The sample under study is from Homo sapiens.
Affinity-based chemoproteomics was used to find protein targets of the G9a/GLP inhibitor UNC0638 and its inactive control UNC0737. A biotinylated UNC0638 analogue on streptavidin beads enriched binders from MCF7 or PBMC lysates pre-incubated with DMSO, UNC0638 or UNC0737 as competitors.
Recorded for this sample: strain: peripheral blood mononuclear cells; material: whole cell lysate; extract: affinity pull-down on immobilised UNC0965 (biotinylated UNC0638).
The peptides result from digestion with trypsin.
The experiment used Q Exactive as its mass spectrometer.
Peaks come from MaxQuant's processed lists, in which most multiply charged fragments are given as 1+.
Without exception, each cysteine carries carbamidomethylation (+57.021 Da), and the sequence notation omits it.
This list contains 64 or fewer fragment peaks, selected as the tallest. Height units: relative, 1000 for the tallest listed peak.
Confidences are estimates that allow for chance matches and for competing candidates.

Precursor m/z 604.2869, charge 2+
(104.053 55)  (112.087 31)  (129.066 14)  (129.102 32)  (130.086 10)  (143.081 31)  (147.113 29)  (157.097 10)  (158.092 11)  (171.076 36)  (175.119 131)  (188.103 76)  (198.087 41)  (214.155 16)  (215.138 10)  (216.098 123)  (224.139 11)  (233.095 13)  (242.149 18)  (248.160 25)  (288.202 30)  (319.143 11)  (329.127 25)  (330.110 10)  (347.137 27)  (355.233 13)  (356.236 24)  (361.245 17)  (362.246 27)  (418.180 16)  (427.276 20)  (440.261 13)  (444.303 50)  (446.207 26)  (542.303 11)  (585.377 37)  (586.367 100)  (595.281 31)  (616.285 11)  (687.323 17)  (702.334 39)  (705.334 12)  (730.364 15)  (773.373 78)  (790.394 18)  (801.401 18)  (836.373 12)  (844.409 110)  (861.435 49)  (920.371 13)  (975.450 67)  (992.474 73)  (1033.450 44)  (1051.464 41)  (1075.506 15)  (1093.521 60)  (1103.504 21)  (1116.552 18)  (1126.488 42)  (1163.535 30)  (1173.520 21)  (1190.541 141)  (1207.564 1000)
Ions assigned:
y(1)+: 175.119
y(3)+: 444.303
y(6)+: 790.394
y(7)+: 861.435
y(8)+: 992.474
y(9)+: 1093.521
b(2)+: 216.098
b(3)+: 347.137
b(9)+: 1033.450
y(1)-NH3+: 158.092
y(3)-NH3+: 427.276
y(4)-NH3+: 542.303
y(5)-NH3+: 702.334
y(6)-NH3+: 773.373
y(7)-NH3+: 844.409
y(8)-NH3+: 975.450
y(9)-H2O+: 1075.506
b(2)-H2O+: 198.087
b(3)-H2O+: 329.127
b(3)-NH3+: 330.110
a(2)+: 188.103
a(3)+: 319.143
prec-H2O++: 595.281
prec+: 1207.564
immonium M: 104.053
immonium R-NH3: 112.087
Interpretation: NTMAACDLRR (fairly confident)
Formula: C46H82N18O16S2; Cleavages seen: 6 of 9; From protein: Tubulin beta-1 chain (TUBB1, Q9H4B7); Location: 298-307; Measured neutral mass: 1206.559 Da